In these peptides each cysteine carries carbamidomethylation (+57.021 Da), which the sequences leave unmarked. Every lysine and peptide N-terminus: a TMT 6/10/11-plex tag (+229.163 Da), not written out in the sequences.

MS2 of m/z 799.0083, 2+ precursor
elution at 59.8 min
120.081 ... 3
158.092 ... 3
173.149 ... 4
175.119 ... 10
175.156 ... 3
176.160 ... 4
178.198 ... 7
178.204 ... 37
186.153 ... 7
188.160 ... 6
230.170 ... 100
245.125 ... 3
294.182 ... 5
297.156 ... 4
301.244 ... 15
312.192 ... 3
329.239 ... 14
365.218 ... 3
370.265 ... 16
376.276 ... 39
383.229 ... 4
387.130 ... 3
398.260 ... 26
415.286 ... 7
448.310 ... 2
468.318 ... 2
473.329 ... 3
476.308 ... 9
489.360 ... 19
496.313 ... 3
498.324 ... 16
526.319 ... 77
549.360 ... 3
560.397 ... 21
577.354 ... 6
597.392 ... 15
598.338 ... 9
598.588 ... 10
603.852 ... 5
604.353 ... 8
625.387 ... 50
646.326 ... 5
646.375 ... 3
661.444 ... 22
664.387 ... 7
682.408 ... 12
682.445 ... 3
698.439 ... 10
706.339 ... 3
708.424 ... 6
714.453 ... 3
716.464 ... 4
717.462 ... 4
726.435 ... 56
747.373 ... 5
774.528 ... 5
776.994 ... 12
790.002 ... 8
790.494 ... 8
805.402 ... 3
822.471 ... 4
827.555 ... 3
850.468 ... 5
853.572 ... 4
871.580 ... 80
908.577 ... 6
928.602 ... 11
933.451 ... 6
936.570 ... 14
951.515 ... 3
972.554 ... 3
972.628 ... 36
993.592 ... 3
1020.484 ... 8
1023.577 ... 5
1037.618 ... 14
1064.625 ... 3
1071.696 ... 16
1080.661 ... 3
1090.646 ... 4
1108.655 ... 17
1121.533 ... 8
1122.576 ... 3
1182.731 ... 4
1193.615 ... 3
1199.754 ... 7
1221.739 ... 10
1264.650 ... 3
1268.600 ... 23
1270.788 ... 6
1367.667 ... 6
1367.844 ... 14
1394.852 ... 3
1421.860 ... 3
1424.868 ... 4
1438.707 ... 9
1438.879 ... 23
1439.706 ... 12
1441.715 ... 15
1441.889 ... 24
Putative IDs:
1. PAQVTPLTALK [0.99]
PTMs: only the fixed ones
Molecular formula: C68[13C]8H131N15[15N]2O19
Calculated mass: 1596.0016 Da
Precursor mass error: +0.3 ppm
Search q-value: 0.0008
Residues whose order the peaks leave open: none
Marked peaks: [(230.170, "whole tag"), (871.580, "y6"), (526.319, "b3"), (726.435, "b5"), (625.387, "b4"), (376.276, "y1"), (972.628, "y7"), (398.260, "b2"), (661.444, "y4"), (560.397, "y3"), (489.360, "y2"), (1108.655, "b9"), (370.265, "a2"), (498.324, "a3"), (1071.696, "y8"), (597.392, "a4"), (1037.618, "b8"), (936.570, "b7"), (698.439, "a5"), (1221.739, "b10"), (790.494, "prec-17^2+"), (790.002, "prec-18^2+"), (1199.754, "y9"), (1270.788, "y10"), (908.577, "a7"), (708.424, "b5-18"), (774.528, "y5"), (294.182, "internal-TPL-18"), (383.229, "internal-PLTA"), (853.572, "y6-18"), (1182.731, "y9-17"), (1090.646, "b9-18"), (312.192, "internal-TPL"), (496.313, "internal-PLTAL"), (1080.661, "a9")]

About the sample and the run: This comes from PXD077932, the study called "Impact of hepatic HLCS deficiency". The sample derives from Mus musculus. Experimental condition: run type: fraction series; material: liver; genotype: Hlcs floxed; time: 24 h fasted; tmt mix: eGFP-injected control and iCre-injected Hlcs liver knockout; fraction: 12. Digestion protease: trypsin. The instrument in this experiment was Orbitrap Fusion Lumos; ions were fragmented by HCD.